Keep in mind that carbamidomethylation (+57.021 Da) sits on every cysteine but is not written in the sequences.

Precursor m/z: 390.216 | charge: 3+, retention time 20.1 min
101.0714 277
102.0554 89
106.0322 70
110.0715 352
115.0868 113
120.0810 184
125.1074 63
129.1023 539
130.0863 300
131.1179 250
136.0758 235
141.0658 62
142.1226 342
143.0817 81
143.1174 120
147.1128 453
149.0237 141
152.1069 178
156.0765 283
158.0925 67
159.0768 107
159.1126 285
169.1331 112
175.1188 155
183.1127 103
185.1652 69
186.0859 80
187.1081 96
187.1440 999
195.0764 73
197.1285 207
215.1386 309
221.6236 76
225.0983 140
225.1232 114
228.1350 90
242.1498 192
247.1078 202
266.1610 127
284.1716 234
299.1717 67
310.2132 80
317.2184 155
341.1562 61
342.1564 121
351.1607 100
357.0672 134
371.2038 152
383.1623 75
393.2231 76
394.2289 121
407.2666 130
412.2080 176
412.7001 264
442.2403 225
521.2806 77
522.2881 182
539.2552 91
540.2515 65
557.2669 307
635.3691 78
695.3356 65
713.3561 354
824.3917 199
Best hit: LTLQGVDASHK
How sure: confident, 99%
Share of listed intensity explained: 57%
Bond coverage: 7 of 10
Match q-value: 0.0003
Matched peaks:
imm(Q) 101.07
imm(H) 110.07
y1-H2O 129.10
y1-NH3 130.09
int(AS-H2O) 141.07
y1 147.11
int(QG-CO) 158.09
int(AS) 159.08
int(QG) 186.09
a2 187.14
b2-H2O 197.13
b2 215.14
y4++ 221.62
int(SH) 225.10
int(LQ) 242.15
y2-H2O 266.16
y2 284.17
int(LQG) 299.17
b3-H2O 310.21
y3 371.20
y8-H2O++ 412.21
y8-NH3++ 412.70
y4 442.24
y5-H2O 539.26
y5 557.27
y7 713.36
y8-NH3 824.39

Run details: Sample species: Salmo salar. Sample details: material: blood serum. Cleaved with trypsin. Fragmentation was carried out by HCD, with Q Exactive as the instrument.